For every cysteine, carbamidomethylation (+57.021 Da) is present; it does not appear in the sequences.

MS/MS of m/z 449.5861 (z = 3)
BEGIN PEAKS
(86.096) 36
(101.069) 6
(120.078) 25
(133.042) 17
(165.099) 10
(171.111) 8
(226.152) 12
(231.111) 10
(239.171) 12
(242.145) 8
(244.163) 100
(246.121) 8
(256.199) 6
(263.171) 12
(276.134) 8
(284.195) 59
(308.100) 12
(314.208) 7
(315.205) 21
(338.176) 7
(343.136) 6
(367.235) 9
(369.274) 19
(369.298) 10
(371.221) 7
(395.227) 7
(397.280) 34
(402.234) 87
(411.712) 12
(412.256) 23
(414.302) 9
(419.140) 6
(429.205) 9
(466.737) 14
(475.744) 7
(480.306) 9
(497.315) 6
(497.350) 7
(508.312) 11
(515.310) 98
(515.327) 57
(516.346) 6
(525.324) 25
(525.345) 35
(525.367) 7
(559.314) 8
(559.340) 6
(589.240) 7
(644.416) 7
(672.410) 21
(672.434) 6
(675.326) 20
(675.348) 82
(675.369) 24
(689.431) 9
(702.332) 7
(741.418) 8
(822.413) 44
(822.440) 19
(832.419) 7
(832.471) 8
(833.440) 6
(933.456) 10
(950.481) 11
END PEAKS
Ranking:
1. IGLIQFCLSAPK (confidence 99%)
PTMs: only the fixed ones
Chemical formula: C62H103N15O16S
Calculated monoisotopic mass: 1345.7428 Da
Precursor mass error: -4.7 ppm
Explained intensity: 63%
Bond coverage: 9 of 11
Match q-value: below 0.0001
Protein's organism: Homo sapiens
Neutral mass: 1345.736 Da
Peak labels:
244.163 y2
315.205 y3
402.234 y4
515.327 y5
675.348 y6
338.176 y6^2+
822.413 y7
411.712 y7^2+
950.481 y8
475.744 y8^2+
171.111 b2
284.195 b3
397.280 b4
525.345 b5
672.410 b6
226.152 y2-18
497.315 y5-18
933.456 y8-17
466.737 y8-18^2+
508.312 b5-17
256.199 a3
644.416 a6
276.134 int. QF
412.256 int. GLIQ
86.096 immonium L/I
101.069 immonium Q
120.078 immonium F
133.042 immonium C(cam)

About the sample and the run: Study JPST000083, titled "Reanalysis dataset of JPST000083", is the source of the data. The sample was taken from Homo sapiens. Enzyme: trypsin. MS/MS acquired on TripleTOF 5600.